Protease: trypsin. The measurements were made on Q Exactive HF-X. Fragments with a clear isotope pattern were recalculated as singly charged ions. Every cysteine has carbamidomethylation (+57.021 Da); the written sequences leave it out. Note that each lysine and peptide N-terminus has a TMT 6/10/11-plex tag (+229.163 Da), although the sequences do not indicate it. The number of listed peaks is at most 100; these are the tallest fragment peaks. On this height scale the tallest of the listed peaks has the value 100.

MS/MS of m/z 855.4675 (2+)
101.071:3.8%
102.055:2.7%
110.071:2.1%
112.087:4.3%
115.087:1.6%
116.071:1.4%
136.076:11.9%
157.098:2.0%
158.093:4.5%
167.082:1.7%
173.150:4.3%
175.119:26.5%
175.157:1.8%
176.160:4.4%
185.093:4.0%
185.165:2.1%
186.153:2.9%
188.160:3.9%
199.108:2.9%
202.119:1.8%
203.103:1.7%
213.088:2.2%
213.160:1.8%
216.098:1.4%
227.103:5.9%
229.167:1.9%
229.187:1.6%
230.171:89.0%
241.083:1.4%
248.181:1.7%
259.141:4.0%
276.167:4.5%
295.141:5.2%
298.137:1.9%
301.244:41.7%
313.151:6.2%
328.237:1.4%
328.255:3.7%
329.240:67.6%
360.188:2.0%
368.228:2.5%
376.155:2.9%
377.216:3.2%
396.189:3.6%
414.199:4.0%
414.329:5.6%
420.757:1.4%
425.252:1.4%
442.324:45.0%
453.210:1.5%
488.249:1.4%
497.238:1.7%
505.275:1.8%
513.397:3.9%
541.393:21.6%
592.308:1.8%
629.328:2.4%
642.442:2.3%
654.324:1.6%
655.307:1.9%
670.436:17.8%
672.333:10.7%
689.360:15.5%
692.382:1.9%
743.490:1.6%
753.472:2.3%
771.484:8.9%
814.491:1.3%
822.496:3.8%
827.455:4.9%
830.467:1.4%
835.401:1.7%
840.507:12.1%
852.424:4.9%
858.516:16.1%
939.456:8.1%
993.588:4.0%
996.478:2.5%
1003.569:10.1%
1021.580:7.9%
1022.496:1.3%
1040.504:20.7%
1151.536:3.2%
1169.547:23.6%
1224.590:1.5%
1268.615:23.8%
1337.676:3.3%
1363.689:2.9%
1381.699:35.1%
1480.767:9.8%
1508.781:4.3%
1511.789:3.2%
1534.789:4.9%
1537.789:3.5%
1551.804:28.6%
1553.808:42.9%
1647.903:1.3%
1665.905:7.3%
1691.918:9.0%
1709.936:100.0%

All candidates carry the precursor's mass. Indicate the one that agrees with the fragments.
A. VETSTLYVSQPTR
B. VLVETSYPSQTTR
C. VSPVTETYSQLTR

Option B: VLVETSYPSQTTR. b and y ions matched to peaks: 4 for A, 19 for B and 4 for C.

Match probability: 99%
Peak labels:
101.071 → imm Q
102.055 → imm E
112.087 → imm R-NH3
136.076 → imm Y
157.098 → int(PS-CO)
158.093 → y1-NH3
167.082 → int(PS-H2O)
175.119 → y1
185.093 → int(PS)
185.165 → int(LV-CO)
203.103 → int(TT)
213.160 → int(LV)
216.098 → int(SQ)
230.171 → cleaved tag
259.141 → y2-NH3
276.167 → y2
295.141 → int(PSQ-H2O)
301.244 → a1
313.151 → int(PSQ)
329.240 → b1
360.188 → y3-NH3
377.216 → y3
414.199 → int(PSQT)
414.329 → a2
442.324 → b2
488.249 → y4-NH3
505.275 → y4
513.397 → a3
541.393 → b3
592.308 → y5
642.442 → a4
670.436 → b4
672.333 → y6-NH3
689.360 → y6
743.490 → a5
753.472 → b5-H2O
771.484 → b5
835.401 → y7-NH3
840.507 → b6-H2O
852.424 → y7
858.516 → b6
939.456 → y8
993.588 → a7
1003.569 → b7-H2O
1021.580 → b7
1022.496 → y9-H2O
1040.504 → y9
1151.536 → y10-H2O
1169.547 → y10
1268.615 → y11
1363.689 → y12-H2O
1381.699 → y12
1709.936 → parent